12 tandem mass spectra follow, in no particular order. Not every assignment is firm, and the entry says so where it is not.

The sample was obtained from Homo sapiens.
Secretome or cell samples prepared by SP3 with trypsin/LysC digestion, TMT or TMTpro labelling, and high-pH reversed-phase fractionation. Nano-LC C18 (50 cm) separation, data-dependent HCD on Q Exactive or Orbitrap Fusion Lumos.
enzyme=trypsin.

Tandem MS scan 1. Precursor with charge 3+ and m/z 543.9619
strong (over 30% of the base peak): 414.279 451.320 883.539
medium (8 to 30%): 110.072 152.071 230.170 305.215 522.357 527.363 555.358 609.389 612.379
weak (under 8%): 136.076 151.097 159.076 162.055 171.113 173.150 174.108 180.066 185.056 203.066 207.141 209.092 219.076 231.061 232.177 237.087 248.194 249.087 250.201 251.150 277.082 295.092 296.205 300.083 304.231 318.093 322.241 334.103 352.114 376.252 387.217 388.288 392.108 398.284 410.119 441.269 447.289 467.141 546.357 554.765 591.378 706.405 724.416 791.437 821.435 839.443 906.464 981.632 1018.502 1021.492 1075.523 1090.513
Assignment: no peptide assigned
Neutral mass: 1628.864 Da

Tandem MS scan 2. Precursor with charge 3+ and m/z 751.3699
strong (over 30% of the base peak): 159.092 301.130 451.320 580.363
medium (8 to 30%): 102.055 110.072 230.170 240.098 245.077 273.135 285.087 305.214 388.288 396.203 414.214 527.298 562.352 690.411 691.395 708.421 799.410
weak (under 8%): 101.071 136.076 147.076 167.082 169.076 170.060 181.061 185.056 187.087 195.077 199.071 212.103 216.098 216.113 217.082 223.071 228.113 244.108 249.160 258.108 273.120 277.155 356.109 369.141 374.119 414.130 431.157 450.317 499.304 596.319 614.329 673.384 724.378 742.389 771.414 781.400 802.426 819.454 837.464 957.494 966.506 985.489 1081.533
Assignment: HYLLSQGWWDEEQEK[TMTpro] (confidence 0.99)
Modifications: a TMTpro tag on K15
Matched intensity: 86%
Bonds covered: 13 of 14
Protein match: 2-oxoisovalerate dehydrogenase subunit alpha, mitochondrial (BCKDHA, P12694)
Organism: Homo sapiens
Neutral mass: 2251.088 Da
Residues the ladder does not order: H1-Y2
Peak assignments:
101.071,Imm-Q
102.055,Imm-E
110.072,Imm-H
136.076,Imm-Y
159.092,Imm-W
216.098,SQ internal
216.113,GW-CO internal
217.082,DE-CO internal
240.098,EQ-H2O internal
244.108,GW internal
245.077,DE internal
249.160,YL-CO internal
258.108,EQ internal
273.120,SQG internal
273.135,a2
277.155,YL internal
301.130,b2
305.214,cleaved tag
356.109,DEE-H2O internal
374.119,DEE internal
396.203,b3-H2O
414.214,b3
431.157,WDE internal
451.320,y1
499.304,a4
527.298,b4
562.352,y2-H2O
580.363,y2
596.319,b5-H2O
614.329,b5
690.411,y3-H2O
691.395,y3-NH3
708.421,y3
724.378,b6-H2O
742.389,b6
771.414,a7
781.400,b7-H2O
799.410,b7
819.454,y4-H2O
837.464,y4
957.494,a8
966.506,y5
985.489,b8
1081.533,y6

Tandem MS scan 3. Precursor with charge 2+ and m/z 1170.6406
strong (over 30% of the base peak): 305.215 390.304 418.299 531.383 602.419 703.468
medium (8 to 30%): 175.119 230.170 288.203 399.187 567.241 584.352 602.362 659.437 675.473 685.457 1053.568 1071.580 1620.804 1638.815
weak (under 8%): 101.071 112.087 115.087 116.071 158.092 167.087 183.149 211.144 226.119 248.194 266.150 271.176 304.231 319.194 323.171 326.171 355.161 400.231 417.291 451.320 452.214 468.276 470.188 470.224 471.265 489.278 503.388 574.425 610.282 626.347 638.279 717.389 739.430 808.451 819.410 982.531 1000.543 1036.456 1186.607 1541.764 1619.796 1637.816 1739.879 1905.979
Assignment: unidentified
Neutral mass: 2339.267 Da

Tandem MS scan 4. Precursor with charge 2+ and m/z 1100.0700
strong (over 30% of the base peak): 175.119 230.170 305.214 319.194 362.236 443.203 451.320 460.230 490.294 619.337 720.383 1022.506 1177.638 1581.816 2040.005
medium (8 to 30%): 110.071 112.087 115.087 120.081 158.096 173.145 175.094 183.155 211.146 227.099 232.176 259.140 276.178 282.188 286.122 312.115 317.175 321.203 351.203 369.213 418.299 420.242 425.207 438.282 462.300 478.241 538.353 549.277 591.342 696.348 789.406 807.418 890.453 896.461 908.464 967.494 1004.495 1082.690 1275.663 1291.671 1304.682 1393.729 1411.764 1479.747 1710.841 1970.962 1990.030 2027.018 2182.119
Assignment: [TMTpro]-GQETSTNPIASIFAW[Oxidation]TR (confidence 0.75)
Neutral mass: 2198.125 Da
Peak assignments:
112.087,Imm-R-NH3
120.081,Imm-F
175.119,y1
211.146,PI internal
259.140,y2-NH3
305.214,cleaved tag
362.236,b1
369.213,PIAS internal
460.230,y3-H2O
462.300,a2
478.241,y3
490.294,b2
549.277,y4
591.342,a3
619.337,b3
696.348,y5
720.383,b4
789.406,b5-H2O
807.418,b5
890.453,b6-H2O
896.461,y7
908.464,b6
967.494,y8
1004.495,b7-H2O
1022.506,b7
1177.638,y10
1291.671,y11
1479.747,y13

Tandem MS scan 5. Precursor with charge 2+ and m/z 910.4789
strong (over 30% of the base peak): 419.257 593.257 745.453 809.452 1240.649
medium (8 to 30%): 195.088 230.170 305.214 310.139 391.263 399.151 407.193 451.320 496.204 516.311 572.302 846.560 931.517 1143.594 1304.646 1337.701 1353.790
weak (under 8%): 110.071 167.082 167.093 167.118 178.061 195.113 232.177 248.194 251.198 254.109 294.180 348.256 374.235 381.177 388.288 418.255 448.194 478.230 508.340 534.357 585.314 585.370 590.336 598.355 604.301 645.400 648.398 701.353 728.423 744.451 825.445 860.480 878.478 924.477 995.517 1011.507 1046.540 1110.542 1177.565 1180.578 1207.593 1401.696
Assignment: [TMTpro]-NPPPN[Deamidated]ADPNM[Oxidation]K[TMTpro] (confidence 0.99)
Modifications: a TMTpro tag on the N-terminus, deamidation on N5, oxidation on M10 and a TMTpro tag on K11
Matched intensity: 81%
Bonds covered: 9 of 10
Protein match: Far upstream element-binding protein 1 (FUBP1, Q96AE4)
Organism: Homo sapiens
Neutral mass: 1818.943 Da
Residues the ladder does not order: P8-N9
Peak assignments:
305.214,cleaved tag
310.139,PPN[Deamidated] internal
381.177,PPN[Deamidated]A internal
391.263,a1
399.151,PN[Deamidated]AD internal
407.193,PPPN[Deamidated] internal
419.257,b1
451.320,y1
478.230,PPPN[Deamidated]A internal
496.204,PPN[Deamidated]AD internal
516.311,b2
534.357,y2-CH4SO
572.302,y8-CH4SO^2+
585.370,a3
593.257,PPPN[Deamidated]AD internal
598.355,y2
604.301,y8^2+
648.398,y3-CH4SO
701.353,y10^2+
745.453,y4-CH4SO
809.452,y4
825.445,b5
860.480,y5-CH4SO
878.478,prec-CH4SO^2+
924.477,y5
931.517,y6-CH4SO
995.517,y6
1011.507,b7
1046.540,y7-CH4SO
1110.542,y7
1143.594,y8-CH4SO
1207.593,y8
1240.649,y9-CH4SO
1304.646,y9
1337.701,y10-CH4SO
1401.696,y10

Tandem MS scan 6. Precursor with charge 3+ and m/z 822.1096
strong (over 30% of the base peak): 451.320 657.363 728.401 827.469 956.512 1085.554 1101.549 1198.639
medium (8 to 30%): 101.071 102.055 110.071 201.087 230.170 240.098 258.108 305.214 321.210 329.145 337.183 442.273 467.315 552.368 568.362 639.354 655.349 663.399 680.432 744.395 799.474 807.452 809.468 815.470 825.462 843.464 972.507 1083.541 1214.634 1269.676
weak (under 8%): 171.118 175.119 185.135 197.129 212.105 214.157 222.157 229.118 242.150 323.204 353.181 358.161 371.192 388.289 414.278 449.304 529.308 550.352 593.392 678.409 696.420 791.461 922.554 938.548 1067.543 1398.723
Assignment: unidentified
Neutral mass: 2463.307 Da

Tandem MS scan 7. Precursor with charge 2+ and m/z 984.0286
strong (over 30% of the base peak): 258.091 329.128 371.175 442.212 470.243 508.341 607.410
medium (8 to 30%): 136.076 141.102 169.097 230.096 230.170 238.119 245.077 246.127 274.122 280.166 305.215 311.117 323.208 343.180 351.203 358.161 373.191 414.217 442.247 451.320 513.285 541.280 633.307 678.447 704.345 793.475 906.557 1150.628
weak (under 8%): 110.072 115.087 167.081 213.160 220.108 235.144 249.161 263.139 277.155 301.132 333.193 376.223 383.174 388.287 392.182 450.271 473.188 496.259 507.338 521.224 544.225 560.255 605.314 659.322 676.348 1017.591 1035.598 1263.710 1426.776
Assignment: APC[Carbamidomethyl]IVYIDEIDAVGK[TMTpro] (confidence 0.99)
Modifications: carbamidomethylation on C3 and a TMTpro tag on K15
Matched intensity: 82%
Bonds covered: 13 of 14
Protein match: Mitochondrial inner membrane m-AAA protease component paraplegin (SPG7, Q9UQ90)
Organism: Homo sapiens
Neutral mass: 1966.043 Da
Residues the ladder does not order: A1-P2
Peak assignments:
136.076,Imm-Y
141.102,a2
169.097,b2
213.160,IV internal
230.096,PC[Carbamidomethyl]-CO internal
235.144,VY-CO internal
245.077,DE internal
246.127,C[Carbamidomethyl]I-CO internal
249.161,YI-CO internal
258.091,PC[Carbamidomethyl] internal
263.139,VY internal
274.122,C[Carbamidomethyl]I internal
277.155,YI internal
301.132,a3
305.215,cleaved tag
311.117,b3-H2O
329.128,b3
358.161,IDE internal
371.175,PC[Carbamidomethyl]I internal
373.191,C[Carbamidomethyl]IV internal
376.223,IVY internal
392.182,YID internal
414.217,a4
442.212,b4
451.320,y1
470.243,PC[Carbamidomethyl]IV internal
473.188,DEID internal
508.341,y2
513.285,a5
521.224,YIDE internal
541.280,b5
607.410,y3
633.307,PC[Carbamidomethyl]IVY internal
676.348,a6
678.447,y4
704.345,b6
793.475,y5
906.557,y6
1017.591,y7-H2O
1035.598,y7
1150.628,y8
1263.710,y9
1426.776,y10

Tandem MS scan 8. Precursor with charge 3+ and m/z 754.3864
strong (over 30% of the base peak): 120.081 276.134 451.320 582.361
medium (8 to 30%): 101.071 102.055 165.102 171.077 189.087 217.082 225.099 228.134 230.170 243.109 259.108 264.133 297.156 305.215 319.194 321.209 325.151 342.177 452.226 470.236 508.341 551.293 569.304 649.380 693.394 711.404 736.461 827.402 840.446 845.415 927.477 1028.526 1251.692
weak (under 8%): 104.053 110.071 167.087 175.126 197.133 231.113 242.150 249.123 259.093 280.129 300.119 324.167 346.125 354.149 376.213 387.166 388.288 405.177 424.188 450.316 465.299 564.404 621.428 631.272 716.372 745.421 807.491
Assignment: QNVQVFEFQLTSEEMK[TMTpro] (confidence 0.99)
Modifications: a TMTpro tag on K16
Matched intensity: 71%
Bonds covered: 12 of 15
Neutral mass: 2260.137 Da
Residues the ladder does not order: Q1-N2, F8-L10
Peak assignments:
101.071,a1
102.055,Imm-E
104.053,Imm-M
120.081,Imm-F
171.077,TS-H2O internal
189.087,TS internal
217.082,SE internal
225.099,b2-H2O
228.134,VQ internal
242.150,QL internal
243.109,b2
259.093,EE internal
276.134,FQ internal
305.215,cleaved tag
324.167,b3-H2O
325.151,b3-NH3
342.177,b3
346.125,SEE internal
387.166,EFQ-H2O internal
405.177,EFQ internal
424.188,FEF internal
451.320,y1
452.226,b4-H2O
470.236,b4
551.293,b5-H2O
569.304,b5
582.361,y2
693.394,y3-H2O
711.404,y3
716.372,b6
827.402,b7-H2O
840.446,y4
845.415,b7
927.477,y5
1028.526,y6

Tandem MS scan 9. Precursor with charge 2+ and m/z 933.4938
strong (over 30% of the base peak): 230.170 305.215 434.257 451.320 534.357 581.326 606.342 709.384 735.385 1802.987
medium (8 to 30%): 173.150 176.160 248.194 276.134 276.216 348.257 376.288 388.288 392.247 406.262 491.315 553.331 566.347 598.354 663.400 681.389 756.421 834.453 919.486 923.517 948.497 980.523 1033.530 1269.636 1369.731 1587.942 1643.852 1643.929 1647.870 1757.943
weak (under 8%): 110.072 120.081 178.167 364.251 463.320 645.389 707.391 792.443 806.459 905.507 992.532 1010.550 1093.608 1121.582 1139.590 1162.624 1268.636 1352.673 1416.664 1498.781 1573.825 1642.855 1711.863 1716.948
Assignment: [TMTpro]-EFQLTSEEM[Oxidation]K[TMTpro] (confidence 0.99)
Modifications: a TMTpro tag on the N-terminus, oxidation on M9 and a TMTpro tag on K10
Matched intensity: 46%
Bonds covered: 8 of 9
Neutral mass: 1864.973 Da
Residues the ladder does not order: L4-T5
Peak assignments:
120.081,Imm-F
305.215,cleaved tag
406.262,a1
434.257,b1
451.320,y1
534.357,y2-CH4SO
553.331,a2
581.326,b2
598.354,y2
663.400,y3-CH4SO
681.389,a3
709.384,b3
792.443,y4-CH4SO
905.507,b5-H2O
923.517,b5
980.523,y6-CH4SO
992.532,b6-H2O
1010.550,b6
1093.608,y7-CH4SO
1121.582,b7-H2O
1139.590,b7
1268.636,b8

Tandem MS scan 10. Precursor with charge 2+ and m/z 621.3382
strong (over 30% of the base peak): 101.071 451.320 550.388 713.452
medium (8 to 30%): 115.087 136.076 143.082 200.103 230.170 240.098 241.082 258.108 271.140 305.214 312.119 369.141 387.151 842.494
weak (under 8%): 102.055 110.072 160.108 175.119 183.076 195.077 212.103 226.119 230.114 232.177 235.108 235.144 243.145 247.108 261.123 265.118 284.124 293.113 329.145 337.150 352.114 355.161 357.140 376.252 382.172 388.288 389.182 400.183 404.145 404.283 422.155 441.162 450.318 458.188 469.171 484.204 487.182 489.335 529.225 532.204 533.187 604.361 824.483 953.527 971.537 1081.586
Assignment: AAQEEYVK[TMTpro] (confidence 0.99)
Modifications: a TMTpro tag on K8
Matched intensity: 78%
Bonds covered: 6 of 7
Protein match: Fructose-bisphosphate aldolase A (ALDOA, P04075)
Organism: Homo sapiens
Neutral mass: 1240.662 Da
Residues the ladder does not order: none
Peak assignments:
101.071,Imm-Q
102.055,Imm-E
115.087,a2
136.076,Imm-Y
143.082,b2
200.103,AQ internal
230.114,QE-CO internal
240.098,QE-H2O internal
243.145,a3
258.108,QE internal
265.118,EY-CO internal
271.140,b3
293.113,EY internal
305.214,cleaved tag
329.145,AQE internal
369.141,QEE-H2O internal
382.172,b4-H2O
387.151,QEE internal
400.183,b4
404.145,EEY-H2O internal
422.155,EEY internal
451.320,y1
458.188,AQEE internal
529.225,b5
550.388,y2
713.452,y3
824.483,y4-H2O
842.494,y4
953.527,y5-H2O
971.537,y5
1081.586,y6-H2O

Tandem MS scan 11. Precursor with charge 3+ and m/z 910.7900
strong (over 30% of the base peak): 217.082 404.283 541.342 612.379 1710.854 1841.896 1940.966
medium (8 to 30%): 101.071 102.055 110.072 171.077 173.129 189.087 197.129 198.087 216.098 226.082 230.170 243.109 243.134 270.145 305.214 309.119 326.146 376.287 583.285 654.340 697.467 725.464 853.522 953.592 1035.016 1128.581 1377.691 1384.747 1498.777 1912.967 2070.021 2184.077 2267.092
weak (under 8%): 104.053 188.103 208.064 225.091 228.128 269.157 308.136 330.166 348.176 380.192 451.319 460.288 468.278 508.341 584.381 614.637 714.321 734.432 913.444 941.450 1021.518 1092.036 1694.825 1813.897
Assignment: [TMTpro]-VHAIQC[Carbamidomethyl]DVRDPDMVQNTVSEL (confidence 0.99)
Modifications: a TMTpro tag on the N-terminus and carbamidomethylation on C6
Matched intensity: 73%
Bonds covered: 13 of 20
Protein match: 2,4-dienoyl-CoA reductase [(3E)-enoyl-CoA-producing], mitochondrial (DECR1, Q16698)
Organism: Homo sapiens
Neutral mass: 2729.348 Da
Residues the ladder does not order: C6-D7, V8-D10, P11-D12, T17-V18, S19-L21
Peak assignments:
101.071,Imm-Q
102.055,Imm-E
104.053,Imm-M
110.072,Imm-H
188.103,NT-CO internal
189.087,SE-CO internal
198.087,NT-H2O internal
216.098,NT internal
217.082,SE internal
243.109,QN internal
243.134,y2-H2O
305.214,cleaved tag
330.166,y3-H2O
348.176,y3
376.287,a1
404.283,b1
541.342,b2
584.381,a3
612.379,b3
697.467,a4
725.464,b4
853.522,b5
1035.016,b15^2+
1092.036,b16^2+
1128.581,b7
1498.777,b10
1710.854,b12
1813.897,a13
1841.896,b13
1912.967,a14
1940.966,b14
2267.092,b17-NH3

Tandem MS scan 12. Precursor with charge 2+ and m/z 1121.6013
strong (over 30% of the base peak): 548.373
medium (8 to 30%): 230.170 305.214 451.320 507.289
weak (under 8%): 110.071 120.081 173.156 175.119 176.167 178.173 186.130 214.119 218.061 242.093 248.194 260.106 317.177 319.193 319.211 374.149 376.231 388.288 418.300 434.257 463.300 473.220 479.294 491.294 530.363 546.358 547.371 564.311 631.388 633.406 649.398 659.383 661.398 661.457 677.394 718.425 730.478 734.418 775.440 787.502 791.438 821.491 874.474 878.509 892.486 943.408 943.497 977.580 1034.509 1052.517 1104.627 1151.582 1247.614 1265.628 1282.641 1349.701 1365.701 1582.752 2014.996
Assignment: [TMTpro]-W[Oxidation]GLGGTC[Carbamidomethyl]VNVGC[Carbamidomethyl]IPK[TMTpro] (confidence 0.75)
Neutral mass: 2241.188 Da
Peak assignments:
214.119,VN internal
218.061,GC[Carbamidomethyl] internal
260.106,C[Carbamidomethyl]V internal
305.214,cleaved tag
374.149,C[Carbamidomethyl]VN internal
451.320,y1
473.220,C[Carbamidomethyl]VNV internal
479.294,a1
507.289,b1
530.363,y2-H2O
548.373,y2
564.311,b2
649.398,a3
659.383,b3-H2O
661.457,y3
677.394,b3
734.418,b4
791.438,b5
821.491,y4
874.474,b6-H2O
878.509,y5
892.486,b6
977.580,y6
1034.509,b7-H2O
1052.517,b7
1151.582,b8
1247.614,b9-H2O
1265.628,b9